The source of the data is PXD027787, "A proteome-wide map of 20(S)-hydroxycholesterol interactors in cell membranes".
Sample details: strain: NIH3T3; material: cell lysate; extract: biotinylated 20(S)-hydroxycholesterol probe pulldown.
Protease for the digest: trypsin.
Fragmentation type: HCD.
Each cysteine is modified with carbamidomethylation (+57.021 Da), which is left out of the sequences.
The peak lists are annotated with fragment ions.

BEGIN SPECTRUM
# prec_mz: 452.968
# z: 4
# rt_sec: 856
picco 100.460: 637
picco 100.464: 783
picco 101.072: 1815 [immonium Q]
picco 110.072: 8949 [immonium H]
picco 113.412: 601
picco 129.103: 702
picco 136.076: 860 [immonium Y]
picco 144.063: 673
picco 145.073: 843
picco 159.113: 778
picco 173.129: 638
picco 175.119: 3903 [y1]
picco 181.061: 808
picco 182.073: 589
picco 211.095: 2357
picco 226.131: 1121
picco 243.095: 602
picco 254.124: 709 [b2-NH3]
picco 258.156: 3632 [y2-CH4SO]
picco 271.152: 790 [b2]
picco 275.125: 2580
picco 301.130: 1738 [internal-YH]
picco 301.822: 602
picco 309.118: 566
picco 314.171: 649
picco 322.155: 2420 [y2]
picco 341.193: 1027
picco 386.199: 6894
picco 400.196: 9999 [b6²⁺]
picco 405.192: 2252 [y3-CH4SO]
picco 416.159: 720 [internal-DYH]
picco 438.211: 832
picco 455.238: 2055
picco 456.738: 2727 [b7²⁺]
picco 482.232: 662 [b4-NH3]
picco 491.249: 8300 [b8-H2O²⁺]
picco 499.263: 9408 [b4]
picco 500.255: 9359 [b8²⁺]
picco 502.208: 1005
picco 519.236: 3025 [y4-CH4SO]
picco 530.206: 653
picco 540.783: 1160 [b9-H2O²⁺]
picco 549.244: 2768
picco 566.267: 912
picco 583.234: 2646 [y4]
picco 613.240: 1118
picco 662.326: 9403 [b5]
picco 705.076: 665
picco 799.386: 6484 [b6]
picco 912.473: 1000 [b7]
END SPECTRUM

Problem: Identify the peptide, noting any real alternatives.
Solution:
- NRLDYHISVQNM[Oxidation]M[Oxidation]R (99%)

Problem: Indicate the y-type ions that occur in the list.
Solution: y1, y2 and y4.